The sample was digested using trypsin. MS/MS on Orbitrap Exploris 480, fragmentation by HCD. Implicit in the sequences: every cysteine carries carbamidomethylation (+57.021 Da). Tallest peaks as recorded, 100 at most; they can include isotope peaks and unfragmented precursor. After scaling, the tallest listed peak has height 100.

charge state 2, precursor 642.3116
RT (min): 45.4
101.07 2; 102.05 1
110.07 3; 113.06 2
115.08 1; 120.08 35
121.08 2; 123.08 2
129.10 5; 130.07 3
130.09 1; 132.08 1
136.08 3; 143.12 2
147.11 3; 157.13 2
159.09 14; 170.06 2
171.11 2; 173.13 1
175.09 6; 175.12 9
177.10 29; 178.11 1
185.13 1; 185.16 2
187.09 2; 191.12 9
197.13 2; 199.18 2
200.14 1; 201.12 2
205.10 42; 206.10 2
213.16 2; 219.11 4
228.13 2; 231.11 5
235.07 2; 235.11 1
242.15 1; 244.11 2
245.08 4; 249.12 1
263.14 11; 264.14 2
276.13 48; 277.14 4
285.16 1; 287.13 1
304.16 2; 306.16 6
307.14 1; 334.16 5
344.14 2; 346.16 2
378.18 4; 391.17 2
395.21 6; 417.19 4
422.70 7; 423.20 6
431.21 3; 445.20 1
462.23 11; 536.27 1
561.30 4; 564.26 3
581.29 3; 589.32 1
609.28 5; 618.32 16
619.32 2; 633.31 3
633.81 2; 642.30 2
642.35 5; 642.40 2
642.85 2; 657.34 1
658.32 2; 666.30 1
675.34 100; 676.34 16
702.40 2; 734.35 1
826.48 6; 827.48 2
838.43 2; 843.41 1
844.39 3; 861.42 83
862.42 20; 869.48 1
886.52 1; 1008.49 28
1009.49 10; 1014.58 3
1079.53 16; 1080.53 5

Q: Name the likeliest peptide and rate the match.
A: GFAFWGGVGTER, probability 99%

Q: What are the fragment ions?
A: imm(E) at 102.05 | imm(F) at 120.08 | imm(F)+i at 121.08 | imm(W) at 159.09 | y_1 at 175.12 | a_2 at 177.10 | a_2+i at 178.11 | b_2-H2O at 187.09 | int(FA-CO) at 191.12 | b_2 at 205.10 | b_2+i at 206.10 | int(FA) at 219.11 | int(WG) at 244.11 | b_3 at 276.13 | b_3+i at 277.14 | y_2-NH3 at 287.13 | y_2 at 304.16 | int(FW-CO) at 306.16 | int(FW) at 334.16 | int(FWG) at 391.17 | y_8-NH3(2+) at 422.70 | y_8-NH3(2+)+i at 423.20 | y_8(2+) at 431.21 | y_4-NH3 at 445.20 | y_4 at 462.23 | y_5 at 561.30 | a_5 at 581.29 | b_5 at 609.28 | y_6 at 618.32 | y_6+i at 619.32 | precursor-H2O(2+) at 633.31 | precursor-H2O(2+)+i at 633.81 | y_7-H2O at 657.34 | y_7-NH3 at 658.32 | b_6 at 666.30 | y_7 at 675.34 | y_7+i at 676.34 | y_8-H2O at 843.41 | y_8-NH3 at 844.39 | y_8 at 861.42 | y_8+i at 862.42 | y_9 at 1008.49 | y_9+i at 1009.49 | y_10 at 1079.53 | y_10+i at 1080.53

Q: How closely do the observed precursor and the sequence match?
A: With a calculated m/z of 642.3120, the error comes to -0.6 ppm.